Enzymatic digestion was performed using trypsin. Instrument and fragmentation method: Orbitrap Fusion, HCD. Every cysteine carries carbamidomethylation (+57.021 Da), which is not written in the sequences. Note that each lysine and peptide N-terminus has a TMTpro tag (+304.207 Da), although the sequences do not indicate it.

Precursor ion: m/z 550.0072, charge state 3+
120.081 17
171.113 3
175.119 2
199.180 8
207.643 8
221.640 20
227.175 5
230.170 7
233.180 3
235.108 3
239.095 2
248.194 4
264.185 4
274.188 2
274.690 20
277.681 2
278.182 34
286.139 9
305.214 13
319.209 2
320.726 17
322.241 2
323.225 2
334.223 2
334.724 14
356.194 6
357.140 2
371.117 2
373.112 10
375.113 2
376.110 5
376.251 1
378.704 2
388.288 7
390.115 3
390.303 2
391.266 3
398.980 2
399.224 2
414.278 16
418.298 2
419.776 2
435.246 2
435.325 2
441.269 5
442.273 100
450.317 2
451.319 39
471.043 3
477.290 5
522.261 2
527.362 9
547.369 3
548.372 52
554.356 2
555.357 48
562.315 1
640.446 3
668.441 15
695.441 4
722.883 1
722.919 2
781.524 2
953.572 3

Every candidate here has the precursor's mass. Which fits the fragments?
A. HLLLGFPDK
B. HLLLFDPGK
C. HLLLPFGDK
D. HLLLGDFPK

Candidate D. Count of matched b and y ions: 10 for A, 9 for B, 9 for C and 15 for D.

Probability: 99%
What each peak is: 451.32: y1; 548.37: y2; 274.69: y2^2; 695.44: y3; 442.27: b1; 221.64: b1^2; 555.36: b2; 278.18: b2^2; 668.44: b3; 334.72: b3^2; 781.52: b4; 391.27: b4^2; 419.78: b5^2; 953.57: b6; 477.29: b6^2; 414.28: a1; 527.36: a2; 640.45: a3; 171.11: internal-LG; 199.18: internal-LL-CO; 227.18: internal-LL; 286.14: internal-LGD; 399.22: internal-LLGD; 120.08: imm. F; 305.21: cleaved tag